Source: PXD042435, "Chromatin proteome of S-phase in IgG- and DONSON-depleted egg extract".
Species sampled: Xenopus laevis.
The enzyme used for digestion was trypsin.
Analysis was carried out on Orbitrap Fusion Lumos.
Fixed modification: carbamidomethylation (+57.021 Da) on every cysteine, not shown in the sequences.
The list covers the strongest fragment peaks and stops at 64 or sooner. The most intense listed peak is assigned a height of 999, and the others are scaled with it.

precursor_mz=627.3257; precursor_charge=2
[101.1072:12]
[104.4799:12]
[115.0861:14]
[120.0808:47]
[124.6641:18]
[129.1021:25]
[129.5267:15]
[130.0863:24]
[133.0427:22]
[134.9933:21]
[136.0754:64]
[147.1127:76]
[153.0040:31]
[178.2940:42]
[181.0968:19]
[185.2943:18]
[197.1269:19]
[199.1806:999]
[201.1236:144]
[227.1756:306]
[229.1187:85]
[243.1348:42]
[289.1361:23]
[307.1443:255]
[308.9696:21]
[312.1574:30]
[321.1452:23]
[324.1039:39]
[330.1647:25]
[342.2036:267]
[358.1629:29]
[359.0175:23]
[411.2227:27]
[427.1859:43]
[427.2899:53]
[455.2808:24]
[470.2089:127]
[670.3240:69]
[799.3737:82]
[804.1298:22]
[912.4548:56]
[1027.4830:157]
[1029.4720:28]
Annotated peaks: {"101.1072": "imm. K", "129.1021": "y1-H2O+", "130.0863": "y1-NH3+", "133.0427": "imm. C(cam)", "136.0754": "imm. Y", "147.1127": "y1+", "199.1806": "a2+", "201.1236": "SL internal", "227.1756": "b2+", "229.1187": "LD internal", "243.1348": "IE internal", "289.1361": "y2-H2O+", "307.1443": "y2+", "312.1574": "IES-H2O internal", "324.1039": "YC internal", "330.1647": "IES internal", "342.2036": "b3+", "358.1629": "DIE internal", "427.2899": "a4+", "455.2808": "b4+", "470.2089": "y3+", "670.3240": "y5+", "799.3737": "y6+", "912.4548": "y7+", "1027.4830": "y8+"}
Match: LLDIESLYCK
Assignment confidence: 0.99
Runners-up: nothing close
Molecular formula: C56H92N12O18S | Calculated mass: 1252.6373 Da | Error: -0.4 ppm | Intensity explained: 87% | Observed mass: 1252.637 Da | Residues the ladder does not order: S6-L7